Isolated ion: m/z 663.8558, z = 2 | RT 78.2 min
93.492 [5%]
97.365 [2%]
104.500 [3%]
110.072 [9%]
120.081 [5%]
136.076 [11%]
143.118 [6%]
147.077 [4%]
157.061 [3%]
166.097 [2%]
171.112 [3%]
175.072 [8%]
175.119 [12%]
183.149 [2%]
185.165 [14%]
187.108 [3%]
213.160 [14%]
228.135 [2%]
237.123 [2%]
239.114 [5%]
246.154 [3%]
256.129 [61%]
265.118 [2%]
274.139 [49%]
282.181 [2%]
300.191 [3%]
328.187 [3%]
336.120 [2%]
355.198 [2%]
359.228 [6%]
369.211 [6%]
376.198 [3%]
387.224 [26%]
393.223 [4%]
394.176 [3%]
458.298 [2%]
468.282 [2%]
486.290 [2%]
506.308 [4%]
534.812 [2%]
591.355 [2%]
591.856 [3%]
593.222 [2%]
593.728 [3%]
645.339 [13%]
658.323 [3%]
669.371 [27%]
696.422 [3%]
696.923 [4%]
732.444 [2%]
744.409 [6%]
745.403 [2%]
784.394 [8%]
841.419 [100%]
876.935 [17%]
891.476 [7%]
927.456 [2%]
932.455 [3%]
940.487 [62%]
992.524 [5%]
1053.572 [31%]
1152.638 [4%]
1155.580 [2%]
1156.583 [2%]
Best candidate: SSVLVGDYLFAR - secure, 99%
Molecular formula: C61H95N15O18 | Calculated mass: 1325.6980 Da | Explained intensity: 78% | From protein: Octaprenyl diphosphate synthase (Pden_2031, A1B3M9) | Observed mass: 1325.697 Da | Residues whose order the peaks leave open: none
Assignments: imm F 120.081, imm Y 136.076, a2 147.077, b2-H2O 157.061, b2 175.072, y1 175.119, int(VL-CO) 185.165, int(SV) 187.108, int(VL) 213.160, y2 246.154, b3-H2O 256.129, b3 274.139, int(SVL-H2O) 282.181, int(SVL) 300.191, int(GDY) 336.120, a4 359.228, b4-H2O 369.211, y3-NH3 376.198, b4 387.224, y3 393.223, a5 458.298, b5-H2O 468.282, b5 486.290, y4 506.308, y5 669.371, y6 784.394, y7 841.419, y8 940.487, y9 1053.572, y10 1152.638

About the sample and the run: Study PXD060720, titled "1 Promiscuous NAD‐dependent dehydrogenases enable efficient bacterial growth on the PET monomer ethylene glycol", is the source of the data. Organism(s): Paracoccus denitrificans SD1. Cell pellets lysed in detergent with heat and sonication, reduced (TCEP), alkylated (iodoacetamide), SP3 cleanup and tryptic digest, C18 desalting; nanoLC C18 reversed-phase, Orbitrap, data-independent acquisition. For digestion, trypsin was used. The spectra come from Orbitrap Exploris 480, and fragmentation was by HCD.